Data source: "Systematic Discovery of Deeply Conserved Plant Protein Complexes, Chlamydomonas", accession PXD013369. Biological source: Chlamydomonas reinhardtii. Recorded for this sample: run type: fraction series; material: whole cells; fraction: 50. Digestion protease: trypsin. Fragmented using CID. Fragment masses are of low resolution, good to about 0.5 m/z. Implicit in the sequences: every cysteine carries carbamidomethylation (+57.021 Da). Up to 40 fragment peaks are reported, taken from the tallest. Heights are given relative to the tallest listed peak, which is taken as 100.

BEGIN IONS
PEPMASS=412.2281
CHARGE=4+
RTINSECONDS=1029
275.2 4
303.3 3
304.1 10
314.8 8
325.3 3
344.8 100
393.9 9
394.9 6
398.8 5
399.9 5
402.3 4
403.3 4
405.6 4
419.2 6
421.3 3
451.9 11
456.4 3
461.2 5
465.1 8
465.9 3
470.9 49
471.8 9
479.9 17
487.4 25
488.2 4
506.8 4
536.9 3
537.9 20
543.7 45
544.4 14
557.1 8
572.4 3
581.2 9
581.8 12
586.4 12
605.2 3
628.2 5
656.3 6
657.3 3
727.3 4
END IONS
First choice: QGKPYVAVDVKGEQK
Probability: 0.99
Theoretical neutral mass: 1644.8835 Da
Precursor mass error: -0.1 ppm
Bonds covered: 7 of 14
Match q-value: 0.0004
Peak labels:
mz,ion
344.8,y6 2+
470.9,b9-H2O 2+
487.4,y9 2+
479.9,b9 2+
451.9,y8 2+
461.2,y4
402.3,y7 2+
275.2,y2
536.9,y10 2+